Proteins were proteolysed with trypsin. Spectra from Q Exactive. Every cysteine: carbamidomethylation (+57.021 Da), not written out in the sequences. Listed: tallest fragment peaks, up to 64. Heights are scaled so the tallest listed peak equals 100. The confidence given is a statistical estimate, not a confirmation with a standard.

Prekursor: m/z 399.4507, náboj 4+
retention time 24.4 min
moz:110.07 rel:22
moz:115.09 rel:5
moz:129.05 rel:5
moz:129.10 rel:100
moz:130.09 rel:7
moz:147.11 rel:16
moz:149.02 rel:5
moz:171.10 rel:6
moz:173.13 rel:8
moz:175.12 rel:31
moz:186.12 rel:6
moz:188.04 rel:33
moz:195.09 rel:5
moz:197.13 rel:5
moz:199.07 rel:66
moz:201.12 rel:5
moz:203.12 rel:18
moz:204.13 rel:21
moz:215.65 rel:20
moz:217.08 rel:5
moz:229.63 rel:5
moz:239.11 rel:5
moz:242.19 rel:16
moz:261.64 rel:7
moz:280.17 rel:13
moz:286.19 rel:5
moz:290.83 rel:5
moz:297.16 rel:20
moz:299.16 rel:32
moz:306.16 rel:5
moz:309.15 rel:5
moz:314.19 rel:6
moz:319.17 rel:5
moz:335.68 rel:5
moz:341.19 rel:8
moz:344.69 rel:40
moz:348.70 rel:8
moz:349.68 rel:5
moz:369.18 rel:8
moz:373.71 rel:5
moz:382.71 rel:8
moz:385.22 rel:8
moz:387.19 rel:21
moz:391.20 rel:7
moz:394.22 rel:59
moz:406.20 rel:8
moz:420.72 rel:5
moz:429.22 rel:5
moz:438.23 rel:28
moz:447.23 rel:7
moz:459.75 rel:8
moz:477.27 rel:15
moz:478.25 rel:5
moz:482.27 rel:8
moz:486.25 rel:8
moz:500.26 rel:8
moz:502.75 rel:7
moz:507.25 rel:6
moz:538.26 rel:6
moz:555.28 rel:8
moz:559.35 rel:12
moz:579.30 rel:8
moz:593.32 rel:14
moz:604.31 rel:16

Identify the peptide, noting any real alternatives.
#1 [Acetyl]-SKEVSEEGKTHHGK, probability 99%

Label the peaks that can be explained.
imm H at 110.07 | y1-H2O at 129.10 | y1-NH3 at 130.09 | y1 at 147.11 | y3(2+) at 171.10 | y2-H2O at 186.12 | y2 at 204.13 | y3 at 341.19 | b3-H2O at 369.18 | y7-H2O(2+) at 373.71 | y7(2+) at 382.71 | b3 at 387.19 | y8-H2O(2+) at 438.23 | y8(2+) at 447.23 | y4 at 478.25 | b4 at 486.25 | y9-H2O(2+) at 502.75 | y10(2+) at 555.28 | y5 at 579.30

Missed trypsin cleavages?
The chain stayed uncut after K2 and K9, which makes 2.

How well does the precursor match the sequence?
The theoretical m/z is 399.4510, which gives an error of -0.6 ppm.

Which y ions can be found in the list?
y1, y2, y3, y4, y5, y7, y8 and y10.

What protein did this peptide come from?
Aquaporin PIP2-7 (PIP2-7, P93004), residues 2 to 15.